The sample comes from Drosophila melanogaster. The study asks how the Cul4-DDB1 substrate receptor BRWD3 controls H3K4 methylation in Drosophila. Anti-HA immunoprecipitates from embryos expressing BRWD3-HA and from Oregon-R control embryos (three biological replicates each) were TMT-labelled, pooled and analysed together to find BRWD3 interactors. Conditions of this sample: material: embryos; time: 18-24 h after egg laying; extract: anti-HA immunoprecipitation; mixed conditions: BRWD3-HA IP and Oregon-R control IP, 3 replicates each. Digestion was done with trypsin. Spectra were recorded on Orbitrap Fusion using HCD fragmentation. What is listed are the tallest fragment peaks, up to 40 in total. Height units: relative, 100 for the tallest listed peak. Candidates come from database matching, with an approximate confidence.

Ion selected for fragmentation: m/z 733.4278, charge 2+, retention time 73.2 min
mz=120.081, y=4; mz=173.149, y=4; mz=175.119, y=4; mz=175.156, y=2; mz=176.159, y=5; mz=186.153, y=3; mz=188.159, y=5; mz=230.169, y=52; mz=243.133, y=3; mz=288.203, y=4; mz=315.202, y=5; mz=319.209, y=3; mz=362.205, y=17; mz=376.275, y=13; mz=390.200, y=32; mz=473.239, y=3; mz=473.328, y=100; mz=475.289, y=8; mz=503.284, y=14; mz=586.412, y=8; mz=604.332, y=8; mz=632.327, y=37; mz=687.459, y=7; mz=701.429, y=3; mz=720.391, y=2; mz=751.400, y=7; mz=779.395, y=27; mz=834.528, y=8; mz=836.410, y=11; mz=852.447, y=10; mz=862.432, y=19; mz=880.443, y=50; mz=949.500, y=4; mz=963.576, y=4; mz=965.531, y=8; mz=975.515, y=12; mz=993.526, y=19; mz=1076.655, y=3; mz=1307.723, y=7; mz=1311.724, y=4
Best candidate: [TMT6plex]-C[Carbamidomethyl]LEFTIPK[TMT6plex]
Chance of being right: 0.99
Modifications: a TMT 6/10/11-plex tag on the N-terminus, carbamidomethylation on C1 and a TMT 6/10/11-plex tag on K8 | Elemental formula: C62[13C]8H114N12[15N]2O17S | Calculated mass: 1464.8416 Da | Error: -0.4 ppm | Share of listed intensity explained: 87% | Cleavages seen: 7 of 7 | Source protein: Cytosolic Prostaglandin E synthase (cPges, Q9VH95) | Location: 78-85 | Organism: Drosophila melanogaster | Neutral mass: 1464.841 Da | Residues the ladder does not order: none
Fragment annotation:
120.081	immonium F
230.169	tag ion
243.133	internal LE
362.205	a1
376.275	y1
390.200	b1
473.328	y2
475.289	a2
503.284	b2
586.412	y3
604.332	a3
632.327	b3
687.459	y4
751.400	a4
779.395	b4
834.528	y5
852.447	a5
862.432	b5-H2O
880.443	b5
963.576	y6
965.531	a6
975.515	b6-H2O
993.526	b6
1076.655	y7